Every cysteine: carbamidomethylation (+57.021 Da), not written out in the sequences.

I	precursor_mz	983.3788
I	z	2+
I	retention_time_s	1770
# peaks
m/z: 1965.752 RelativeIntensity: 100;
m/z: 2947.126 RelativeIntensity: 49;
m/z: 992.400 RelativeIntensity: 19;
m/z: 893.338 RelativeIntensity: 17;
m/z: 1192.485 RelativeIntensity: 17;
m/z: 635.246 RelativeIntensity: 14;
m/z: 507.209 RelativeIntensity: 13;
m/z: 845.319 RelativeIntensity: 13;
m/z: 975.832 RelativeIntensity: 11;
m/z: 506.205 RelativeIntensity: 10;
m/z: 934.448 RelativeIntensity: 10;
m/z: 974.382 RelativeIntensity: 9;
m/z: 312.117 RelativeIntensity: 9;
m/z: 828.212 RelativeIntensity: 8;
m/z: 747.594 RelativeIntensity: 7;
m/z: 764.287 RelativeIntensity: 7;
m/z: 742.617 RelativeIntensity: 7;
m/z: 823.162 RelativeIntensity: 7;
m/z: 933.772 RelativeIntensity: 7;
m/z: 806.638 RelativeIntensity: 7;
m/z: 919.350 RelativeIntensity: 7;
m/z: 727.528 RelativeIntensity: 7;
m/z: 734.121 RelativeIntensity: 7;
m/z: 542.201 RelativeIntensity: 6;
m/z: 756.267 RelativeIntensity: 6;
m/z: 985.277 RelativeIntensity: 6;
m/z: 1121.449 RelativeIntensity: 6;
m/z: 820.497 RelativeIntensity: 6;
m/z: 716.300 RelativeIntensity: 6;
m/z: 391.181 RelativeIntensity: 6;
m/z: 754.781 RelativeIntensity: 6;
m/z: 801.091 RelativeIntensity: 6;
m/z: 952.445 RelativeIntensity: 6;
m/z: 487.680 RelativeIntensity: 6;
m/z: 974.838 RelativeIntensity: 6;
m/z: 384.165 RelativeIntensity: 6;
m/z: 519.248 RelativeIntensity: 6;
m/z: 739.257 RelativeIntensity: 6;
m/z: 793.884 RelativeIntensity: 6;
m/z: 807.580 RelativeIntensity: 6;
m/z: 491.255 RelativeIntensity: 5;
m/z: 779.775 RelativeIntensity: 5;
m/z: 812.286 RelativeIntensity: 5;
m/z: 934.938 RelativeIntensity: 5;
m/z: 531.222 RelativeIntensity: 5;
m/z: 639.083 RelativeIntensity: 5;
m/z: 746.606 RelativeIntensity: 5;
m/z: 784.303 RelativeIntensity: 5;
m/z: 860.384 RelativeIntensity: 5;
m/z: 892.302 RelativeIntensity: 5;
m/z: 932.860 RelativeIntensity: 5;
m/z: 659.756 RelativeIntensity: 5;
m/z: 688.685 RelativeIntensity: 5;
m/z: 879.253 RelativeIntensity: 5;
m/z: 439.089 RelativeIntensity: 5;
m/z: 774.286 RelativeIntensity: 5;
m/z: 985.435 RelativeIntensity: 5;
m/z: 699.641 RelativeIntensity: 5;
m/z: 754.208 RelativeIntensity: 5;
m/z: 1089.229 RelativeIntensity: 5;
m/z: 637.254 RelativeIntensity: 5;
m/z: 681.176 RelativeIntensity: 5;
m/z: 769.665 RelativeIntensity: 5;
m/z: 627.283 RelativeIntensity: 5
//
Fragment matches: 391.181 y3 | 506.205 y4 | 635.246 y5 | 764.287 y6 | 893.338 y7 | 992.400 y8 | 1121.449 y9 | 1192.485 y10 | 774.286 b7 | 845.319 b8 | 312.117 b3-H2O | 756.267 b7-H2O | 974.382 p-H2O²⁺ | 1965.752 p
Suggested sequence: EEAAEDEAEVEEEDEDK (0.99)
PTMs: none
Intensity explained: 41%
Backbone bonds with an ion: 8 of 16
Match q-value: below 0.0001
Precursor neutral mass: 1964.743 Da

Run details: The peptides come from proteins digested with trypsin. Mass spectrometer used: timsTOF Pro.